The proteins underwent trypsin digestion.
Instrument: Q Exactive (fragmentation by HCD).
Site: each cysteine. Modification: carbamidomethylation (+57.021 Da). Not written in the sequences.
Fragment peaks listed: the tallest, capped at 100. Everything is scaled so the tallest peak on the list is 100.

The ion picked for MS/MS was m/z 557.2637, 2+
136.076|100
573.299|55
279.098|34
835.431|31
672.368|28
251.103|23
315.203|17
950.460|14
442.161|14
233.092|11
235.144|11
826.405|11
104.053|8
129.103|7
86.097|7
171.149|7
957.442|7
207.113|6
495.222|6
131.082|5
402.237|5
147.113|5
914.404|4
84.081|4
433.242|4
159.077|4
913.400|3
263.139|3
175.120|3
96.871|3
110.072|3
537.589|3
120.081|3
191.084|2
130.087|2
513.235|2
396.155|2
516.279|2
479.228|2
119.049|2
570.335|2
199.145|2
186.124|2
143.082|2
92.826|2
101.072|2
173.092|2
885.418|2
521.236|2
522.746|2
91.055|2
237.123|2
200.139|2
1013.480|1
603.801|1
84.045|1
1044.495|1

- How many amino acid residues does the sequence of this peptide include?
  Peptide length = 10 residues.

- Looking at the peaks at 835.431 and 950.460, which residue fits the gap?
  Delta = 115.029; match: aspartate (D) (residue mass 115.027).

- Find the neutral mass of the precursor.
  1112.513 Da = 2 × (m/z − 1.00728).

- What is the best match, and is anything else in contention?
  YDYVGNSPAK
ID confidence: 99%

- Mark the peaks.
  m/z 136.08: Y immonium
m/z 573.30: y6
m/z 279.10: b2
m/z 835.43: y8
m/z 672.37: y7
m/z 251.10: a2
m/z 315.20: y3
m/z 950.46: y9
m/z 442.16: b3
m/z 235.14: internal-YV-CO
m/z 129.10: y1-H2O
m/z 402.24: y4
m/z 147.11: y1
m/z 84.08: K-NH3 immonium
m/z 263.14: internal-YV
m/z 130.09: y1-NH3
m/z 516.28: y5
m/z 200.14: y2-H2O

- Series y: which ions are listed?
  y1, y3, y4, y5, y6, y7, y8 and y9.

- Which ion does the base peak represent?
  m/z: 136.076 | Ion: Y immonium | Description: the immonium ion of tyrosine

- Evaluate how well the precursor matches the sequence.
  Taking 557.2642 as the calculated m/z, the error equals -0.9 ppm.

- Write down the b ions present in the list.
  b2 and b3.